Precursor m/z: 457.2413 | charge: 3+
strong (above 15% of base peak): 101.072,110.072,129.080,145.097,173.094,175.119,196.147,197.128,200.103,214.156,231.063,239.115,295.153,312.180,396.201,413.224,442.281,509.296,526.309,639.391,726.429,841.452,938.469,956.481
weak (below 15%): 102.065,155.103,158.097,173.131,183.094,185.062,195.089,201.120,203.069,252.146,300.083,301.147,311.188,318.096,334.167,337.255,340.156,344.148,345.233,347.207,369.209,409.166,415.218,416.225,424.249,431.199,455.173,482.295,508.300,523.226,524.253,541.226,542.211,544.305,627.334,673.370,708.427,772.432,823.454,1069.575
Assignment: TAQIDDSILTHR
Est. probability: 99%
Calculated monoisotopic mass: 1368.6997 Da
Explained intensity: 66%
Bond coverage: 10 of 11
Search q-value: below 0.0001
Protein's organism: Corynebacterium glutamicum
Measured neutral mass: 1368.702 Da
Stretches of unproven order: T1-A2
Fragment annotation: imm(Q) (101.072), imm(H) (110.072), a2 (145.097), b2 (173.094), y1 (175.119), internal-AQ (200.103), internal-DS (203.069), internal-DD (231.063), internal-TH (239.115), y2-NH3 (295.153), internal-DDS-H2O (300.083), b3 (301.147), y2 (312.180), internal-DDS (318.096), internal-IDD (344.148), y3-NH3 (396.201), y3 (413.224), y4-H2O (508.300), y4 (526.309), y5 (639.391), y6-H2O (708.427), y6 (726.429), y7-H2O (823.454), y7 (841.452), y8-H2O (938.469), y8 (956.481), y9 (1069.575)

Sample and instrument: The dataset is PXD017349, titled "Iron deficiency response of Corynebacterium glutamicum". The sample under study is from Corynebacterium glutamicum ATCC 13032. The sample: strain: ATCC 13032; genotype: wild type; material: cells; medium: glucose minimal medium; time: late exponential phase; treatment: regular iron; dose: 36 µM iron. The protease here was trypsin. Instrument of acquisition: TripleTOF 6600.